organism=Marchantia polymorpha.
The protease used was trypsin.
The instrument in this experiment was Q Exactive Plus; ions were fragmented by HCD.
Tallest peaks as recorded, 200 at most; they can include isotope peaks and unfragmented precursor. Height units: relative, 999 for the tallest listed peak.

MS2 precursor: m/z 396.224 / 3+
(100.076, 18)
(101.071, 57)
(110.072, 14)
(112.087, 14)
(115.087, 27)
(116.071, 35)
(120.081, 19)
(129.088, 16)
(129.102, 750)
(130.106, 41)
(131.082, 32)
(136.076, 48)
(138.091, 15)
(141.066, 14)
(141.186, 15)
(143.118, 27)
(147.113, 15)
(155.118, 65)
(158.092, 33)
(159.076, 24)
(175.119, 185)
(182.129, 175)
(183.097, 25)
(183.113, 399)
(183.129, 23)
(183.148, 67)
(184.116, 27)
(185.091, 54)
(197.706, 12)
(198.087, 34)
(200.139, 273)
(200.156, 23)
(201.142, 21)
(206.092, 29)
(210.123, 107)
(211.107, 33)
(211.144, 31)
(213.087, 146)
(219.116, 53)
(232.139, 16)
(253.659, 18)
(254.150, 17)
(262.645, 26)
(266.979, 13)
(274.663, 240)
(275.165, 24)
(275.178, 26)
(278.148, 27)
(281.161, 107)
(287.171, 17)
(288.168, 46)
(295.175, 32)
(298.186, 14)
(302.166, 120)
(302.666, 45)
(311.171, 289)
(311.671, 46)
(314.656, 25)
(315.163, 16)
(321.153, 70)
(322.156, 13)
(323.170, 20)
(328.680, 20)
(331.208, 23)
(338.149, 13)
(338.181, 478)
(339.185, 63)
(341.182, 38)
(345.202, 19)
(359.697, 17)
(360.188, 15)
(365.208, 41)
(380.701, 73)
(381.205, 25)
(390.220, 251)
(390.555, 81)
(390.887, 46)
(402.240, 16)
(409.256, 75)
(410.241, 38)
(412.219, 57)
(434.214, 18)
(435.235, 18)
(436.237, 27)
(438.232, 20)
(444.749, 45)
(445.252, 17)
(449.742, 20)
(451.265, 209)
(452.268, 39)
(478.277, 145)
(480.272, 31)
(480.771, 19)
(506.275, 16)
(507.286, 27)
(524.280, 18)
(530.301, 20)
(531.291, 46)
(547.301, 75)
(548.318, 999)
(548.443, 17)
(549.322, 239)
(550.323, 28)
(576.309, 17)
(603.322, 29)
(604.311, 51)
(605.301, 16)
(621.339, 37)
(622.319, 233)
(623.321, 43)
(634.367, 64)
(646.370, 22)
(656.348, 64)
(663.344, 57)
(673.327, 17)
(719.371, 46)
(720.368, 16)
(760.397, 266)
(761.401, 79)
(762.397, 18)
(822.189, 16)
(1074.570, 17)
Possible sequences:
1) QVAKPDPIYR, 99%
Modifications: none
Molecular formula: C54H87N15O15
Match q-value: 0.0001
Source protein: Small ribosomal subunit protein uS7c (rps7, P06360)
Location: 10-19
Taxon: Marchantia polymorpha
Neutral mass: 1185.650 Da
Residues whose order the peaks leave open: Q1-V2
Assignments: 101.071 = a1, 112.087 = Imm-R-NH3, 136.076 = Imm-Y, 158.092 = y1-NH3, 175.119 = y1, 183.148 = internal PI-CO, 185.091 = internal PD-CO, 200.139 = a2, 201.142 = a2 M+1, 210.123 = b2-H2O, 211.107 = b2-NH3, 211.144 = internal PI, 213.087 = internal PD, 253.659 = b5-H2O^2, 254.150 = b5-NH3^2, 274.663 = y4^2, 275.165 = y4^2 M+1, 281.161 = b3-H2O, 311.171 = b6-H2O^2, 311.671 = b6-H2O^2 M+1, 321.153 = y2-NH3, 322.156 = y2-NH3 M+1, 323.170 = y5-H2O^2, 338.181 = y2, 339.185 = y2 M+1, 341.182 = internal KPD, 359.697 = b7-H2O^2, 360.188 = b7-NH3^2, 380.701 = y6^2, 381.205 = y6^2 M+1, 390.220 = prec-H2O^3, 390.555 = prec-H2O^3 M+1, 390.887 = prec-H2O^3 M+2, 409.256 = b4-H2O, 410.241 = b4-NH3, 412.219 = internal AKPD, 436.237 = y7-NH3^2, 438.232 = internal KPDP, 444.749 = y7^2, 445.252 = y7^2 M+1, 451.265 = y3, 452.268 = y3 M+1, 480.272 = y8^2, 480.771 = y8^2 M+1, 507.286 = b5-NH3, 531.291 = y4-NH3, 548.318 = y4, 549.322 = y4 M+1, 550.323 = y4 M+2, 621.339 = b6-H2O, 622.319 = b6-NH3, 623.321 = b6-NH3 M+1, 663.344 = y5, 719.371 = b7-NH3, 720.368 = b7-NH3 M+1, 760.397 = y6, 761.401 = y6 M+1